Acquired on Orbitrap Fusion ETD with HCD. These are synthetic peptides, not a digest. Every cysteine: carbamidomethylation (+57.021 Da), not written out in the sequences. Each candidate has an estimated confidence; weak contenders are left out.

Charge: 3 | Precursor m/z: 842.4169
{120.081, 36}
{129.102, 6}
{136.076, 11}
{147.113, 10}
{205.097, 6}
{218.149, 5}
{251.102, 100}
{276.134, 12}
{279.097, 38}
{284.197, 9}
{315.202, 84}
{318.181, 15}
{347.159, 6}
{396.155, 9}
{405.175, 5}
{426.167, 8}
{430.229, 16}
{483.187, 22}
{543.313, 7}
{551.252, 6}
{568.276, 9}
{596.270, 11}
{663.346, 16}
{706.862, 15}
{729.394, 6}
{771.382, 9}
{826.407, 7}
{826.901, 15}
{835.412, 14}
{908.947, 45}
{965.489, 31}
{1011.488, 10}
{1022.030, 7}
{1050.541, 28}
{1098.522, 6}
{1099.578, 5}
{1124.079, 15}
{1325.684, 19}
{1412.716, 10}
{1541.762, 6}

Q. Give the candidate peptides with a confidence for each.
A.
- DYFGLLFQESPEQKNWLDPAK | near certain

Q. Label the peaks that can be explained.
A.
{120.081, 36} [F immonium]
{129.102, 6} [y1-H2O+]
{136.076, 11} [Y immonium]
{147.113, 10} [y1+]
{205.097, 6} [int. FG]
{218.149, 5} [y2+]
{251.102, 100} [a2+]
{276.134, 12} [int. FQ]
{279.097, 38} [b2+]
{284.197, 9} [int. GLL]
{315.202, 84} [y3+]
{318.181, 15} [int. FGL]
{347.159, 6} [?]
{396.155, 9} [?]
{405.175, 5} [int. FQE]
{426.167, 8} [b3+]
{430.229, 16} [y4+]
{483.187, 22} [b4+]
{543.313, 7} [y5+]
{551.252, 6} [?]
{568.276, 9} [a5+]
{596.270, 11} [b5+]
{663.346, 16} [y11++]
{706.862, 15} [y12++]
{729.394, 6} [y6+]
{771.382, 9} [y13++]
{826.407, 7} [y7-NH3+]
{826.901, 15} [y14-NH3++]
{835.412, 14} [y14++]
{908.947, 45} [y15++]
{965.489, 31} [y16++]
{1011.488, 10} [?]
{1022.030, 7} [y17++]
{1050.541, 28} [y18++]
{1098.522, 6} [?]
{1099.578, 5} [?]
{1124.079, 15} [y19++]
{1325.684, 19} [y11+]
{1412.716, 10} [y12+]
{1541.762, 6} [y13+]

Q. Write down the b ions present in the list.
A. b2, b3, b4 and b5.